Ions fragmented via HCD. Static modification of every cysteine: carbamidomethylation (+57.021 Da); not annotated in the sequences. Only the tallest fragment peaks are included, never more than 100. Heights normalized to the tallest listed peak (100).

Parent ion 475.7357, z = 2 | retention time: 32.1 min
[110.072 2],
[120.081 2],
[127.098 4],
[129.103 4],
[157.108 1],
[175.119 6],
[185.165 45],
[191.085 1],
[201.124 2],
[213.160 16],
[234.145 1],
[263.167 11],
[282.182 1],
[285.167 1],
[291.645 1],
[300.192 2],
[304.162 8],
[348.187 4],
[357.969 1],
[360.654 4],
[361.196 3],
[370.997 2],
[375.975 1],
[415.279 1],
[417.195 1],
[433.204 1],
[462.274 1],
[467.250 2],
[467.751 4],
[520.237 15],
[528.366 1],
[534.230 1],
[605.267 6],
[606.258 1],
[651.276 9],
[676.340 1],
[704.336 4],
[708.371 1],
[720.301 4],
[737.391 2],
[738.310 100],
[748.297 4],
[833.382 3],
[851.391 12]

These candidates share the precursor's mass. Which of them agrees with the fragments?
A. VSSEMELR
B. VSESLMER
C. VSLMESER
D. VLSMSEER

D, VLSMSEER. A count of matched b and y ions gives 3 for A, 3 for B, 6 for C and 9 for D.

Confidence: 0.99
Peak annotations: {"175.119": "y1", "304.162": "y2", "433.204": "y3", "520.237": "y4", "651.276": "y5", "738.310": "y6", "851.391": "y7", "213.160": "b2", "300.192": "b3", "157.108": "y1-18", "720.301": "y6-18", "360.654": "y6-18^2", "833.382": "y7-18", "417.195": "y7-18^2", "282.182": "b3-18", "185.165": "a2", "201.124": "internal LS"}